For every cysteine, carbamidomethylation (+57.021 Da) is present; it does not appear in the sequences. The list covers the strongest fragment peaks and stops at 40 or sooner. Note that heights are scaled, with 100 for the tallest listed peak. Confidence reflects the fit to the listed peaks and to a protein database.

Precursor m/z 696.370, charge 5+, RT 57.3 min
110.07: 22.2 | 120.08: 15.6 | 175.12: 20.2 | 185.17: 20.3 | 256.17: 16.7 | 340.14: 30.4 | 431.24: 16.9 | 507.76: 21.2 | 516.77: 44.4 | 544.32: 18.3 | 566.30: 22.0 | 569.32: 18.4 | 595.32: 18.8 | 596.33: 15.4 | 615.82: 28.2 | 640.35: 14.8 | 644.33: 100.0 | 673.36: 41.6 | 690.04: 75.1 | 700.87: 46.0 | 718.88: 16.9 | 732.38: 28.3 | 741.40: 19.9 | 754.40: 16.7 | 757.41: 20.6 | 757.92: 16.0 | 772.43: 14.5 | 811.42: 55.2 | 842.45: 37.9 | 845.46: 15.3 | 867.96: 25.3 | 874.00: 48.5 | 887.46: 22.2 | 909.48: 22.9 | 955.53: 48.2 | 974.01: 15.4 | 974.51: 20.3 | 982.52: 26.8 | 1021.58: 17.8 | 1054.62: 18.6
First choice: VLTTAGTHVRDDAVANLTQLIGGAQELHAYSVR isolated at M+1
Match confidence: fair
Other candidates: VLTTAGTHVRDDAVANLTQ[Deamidated]LIGGAQELHAYSVR (speculative)
Fragment ions (top candidate):
175.12 y1
595.32 y5
732.38 y6
845.46 y7
974.51 y8
615.82 y11++
644.33 y12++
700.87 y13++
757.41 y14++
718.88 b14++
754.40 b15++
811.42 b16++
867.96 b17++
982.52 b19++
909.48 b18-H2O++
974.01 b19-NH3++
185.17 a2
110.07 Imm-H

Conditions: Sample organism: Homo sapiens. Fragmentation | HCD.